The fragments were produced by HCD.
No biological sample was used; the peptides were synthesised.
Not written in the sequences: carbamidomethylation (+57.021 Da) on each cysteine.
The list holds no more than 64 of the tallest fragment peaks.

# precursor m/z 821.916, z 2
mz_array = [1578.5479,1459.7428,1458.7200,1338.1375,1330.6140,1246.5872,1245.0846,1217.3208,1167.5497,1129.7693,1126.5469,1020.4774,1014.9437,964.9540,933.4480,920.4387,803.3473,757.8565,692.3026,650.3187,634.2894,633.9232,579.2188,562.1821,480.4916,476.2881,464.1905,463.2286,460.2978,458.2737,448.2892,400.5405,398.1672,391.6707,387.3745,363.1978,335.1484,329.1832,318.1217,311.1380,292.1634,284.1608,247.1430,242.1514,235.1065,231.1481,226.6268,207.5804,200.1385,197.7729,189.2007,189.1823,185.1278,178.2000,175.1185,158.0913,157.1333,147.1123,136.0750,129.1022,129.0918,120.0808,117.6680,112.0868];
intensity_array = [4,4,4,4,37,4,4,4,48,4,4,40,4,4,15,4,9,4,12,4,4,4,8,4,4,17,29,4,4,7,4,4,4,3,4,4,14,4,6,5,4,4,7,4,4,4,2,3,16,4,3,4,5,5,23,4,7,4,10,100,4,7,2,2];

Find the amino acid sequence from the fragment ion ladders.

The precursor ion at m/z 821.916 carries charge 2+, so its neutral mass is 1641.817 Da.

y ladder (C-terminus first), start = water + proton (19.018):
y1 175.1185: +156.1007 = R
y2 335.1484: +160.0299 = C(+57.02)
y3 464.1905: +129.0421 = E
y4 579.2188: +115.0283 = D
y5 692.3026: +113.0838 = L/I
y7 933.4480: +241.1454 = possibly L/I + Q (order not shown)
y8 1020.4774: +87.0294 = S
y9 1167.5497: +147.0723 = F
y10 1330.6140: +163.0643 = Y
y11 1458.7200: +128.1060 = K
MH+ exceeds the last y ion by 184.10, corresponding to possibly A + L/I, or P + S (order not shown)

For the b series, read from the N-terminus and start from a proton (1.007):
b2 185.1278: +184.1205 = possibly A + L/I (order not shown)
b4 476.2881: +291.1603 = possibly K + Y (order not shown)

From these steps alone: [184.1205]KYFS[241.1454]LDECR. Read L as L or I.

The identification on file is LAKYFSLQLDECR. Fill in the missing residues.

184.1205 = LA (calculated 184.121)
241.1454 = LQ (calculated 241.143)
Total: 1641.818 Da calculated, 1641.817 Da from the precursor.

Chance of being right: 99%
Interpreted peaks:
R-NH3 immonium: 112.0868
F immonium: 120.0808
Y immonium: 136.0750
a2: 157.1333
y1-NH3: 158.0913
y1: 175.1185
b2: 185.1278
internal AK: 200.1385
internal FS: 235.1065
internal LQ: 242.1514
internal KY: 292.1634
internal YF: 311.1380
y2-NH3: 318.1217
internal SLQ: 329.1832
y2: 335.1484
a4: 448.2892
b4-H2O: 458.2737
y3: 464.1905
b4: 476.2881
y4-NH3: 562.1821
y4: 579.2188
y5: 692.3026
y6-NH3: 803.3473
y7: 933.4480
y8: 1020.4774
y9: 1167.5497
y10: 1330.6140
y11: 1458.7200